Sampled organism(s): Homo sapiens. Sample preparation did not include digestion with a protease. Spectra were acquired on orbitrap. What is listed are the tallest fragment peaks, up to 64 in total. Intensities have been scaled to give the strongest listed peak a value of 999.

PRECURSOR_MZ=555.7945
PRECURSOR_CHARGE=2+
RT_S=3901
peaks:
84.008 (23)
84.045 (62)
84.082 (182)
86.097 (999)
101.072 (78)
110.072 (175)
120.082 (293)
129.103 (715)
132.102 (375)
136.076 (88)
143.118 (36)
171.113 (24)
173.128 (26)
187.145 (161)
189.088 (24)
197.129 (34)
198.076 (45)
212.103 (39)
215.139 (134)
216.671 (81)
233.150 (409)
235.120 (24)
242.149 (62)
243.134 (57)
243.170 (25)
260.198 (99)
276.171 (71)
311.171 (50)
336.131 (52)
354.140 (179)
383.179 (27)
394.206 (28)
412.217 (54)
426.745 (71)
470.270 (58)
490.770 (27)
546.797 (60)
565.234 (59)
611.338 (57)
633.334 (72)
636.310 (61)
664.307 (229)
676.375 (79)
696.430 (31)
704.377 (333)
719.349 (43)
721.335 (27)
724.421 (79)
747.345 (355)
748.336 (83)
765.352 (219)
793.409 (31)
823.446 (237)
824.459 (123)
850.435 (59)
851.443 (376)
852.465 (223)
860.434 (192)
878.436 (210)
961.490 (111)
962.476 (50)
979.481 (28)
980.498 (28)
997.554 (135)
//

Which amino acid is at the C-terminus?
Leucine or isoleucine [L/I].

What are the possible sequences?
#1 SEHPNVTLTI [secure]

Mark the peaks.
84.05 -> imm. E-H2O, 86.10 -> imm. L/I, 110.07 -> imm. H, 132.10 -> y1, 189.09 -> a2, 212.10 -> internal-PN, 215.14 -> y2-H2O, 233.15 -> y2, 235.12 -> internal-HP, 311.17 -> internal-PNV, 336.13 -> b3-H2O, 354.14 -> b3, 383.18 -> b7++, 412.22 -> internal-PNVT, 565.23 -> b5, 636.31 -> a6, 664.31 -> b6, 747.35 -> b7-H2O, 765.35 -> b7, 850.44 -> a8, 860.43 -> b8-H2O, 878.44 -> b8, 979.48 -> b9

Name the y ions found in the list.
y1 and y2.

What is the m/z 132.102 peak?
What appears at m/z 132.102 is y1, namely the last residue (I), charge 1+.

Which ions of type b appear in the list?
b3, b5, b6, b7, b8 and b9.